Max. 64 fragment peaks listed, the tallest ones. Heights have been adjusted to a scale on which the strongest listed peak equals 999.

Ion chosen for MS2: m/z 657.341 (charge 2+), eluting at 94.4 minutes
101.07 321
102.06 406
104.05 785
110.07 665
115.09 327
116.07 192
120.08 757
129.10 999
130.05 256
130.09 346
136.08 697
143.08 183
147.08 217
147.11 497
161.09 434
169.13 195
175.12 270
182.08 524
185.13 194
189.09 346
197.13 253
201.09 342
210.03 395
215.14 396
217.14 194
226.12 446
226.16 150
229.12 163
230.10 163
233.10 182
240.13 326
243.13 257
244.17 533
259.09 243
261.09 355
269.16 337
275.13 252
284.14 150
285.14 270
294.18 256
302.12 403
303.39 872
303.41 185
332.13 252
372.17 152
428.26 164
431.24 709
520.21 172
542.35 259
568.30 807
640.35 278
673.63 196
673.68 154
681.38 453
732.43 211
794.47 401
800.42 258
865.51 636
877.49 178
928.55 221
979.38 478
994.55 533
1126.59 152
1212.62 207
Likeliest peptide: TSMEALIHHFK
Posterior probability: 99%
Molecular formula: C59H92N16O16S; Monoisotopic mass: 1312.6598 Da; Intensity explained: 45%; Backbone bonds with an ion: 10 of 10; Neutral mass: 1312.667 Da; Order taken from the database: none
Interpreted peaks:
- y1+, 147.11
- y2+, 294.18
- y3+, 431.24
- y4+, 568.30
- y5+, 681.38
- y6+, 794.47
- y7+, 865.51
- y8+, 994.55
- y10+, 1212.62
- b2+, 189.09
- b5+, 520.21
- y1-H2O+, 129.10
- y1-NH3+, 130.09
- b3-H2O+, 302.12
- a2+, 161.09
- int. MEA, 332.13
- imm E, 102.06
- imm M, 104.05
- imm H, 110.07
- imm F, 120.08

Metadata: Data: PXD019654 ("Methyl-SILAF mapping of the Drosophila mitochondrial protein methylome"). In terms of species, the sample is from Drosophila melanogaster. Digested with trypsin. Fragmentation was done with HCD.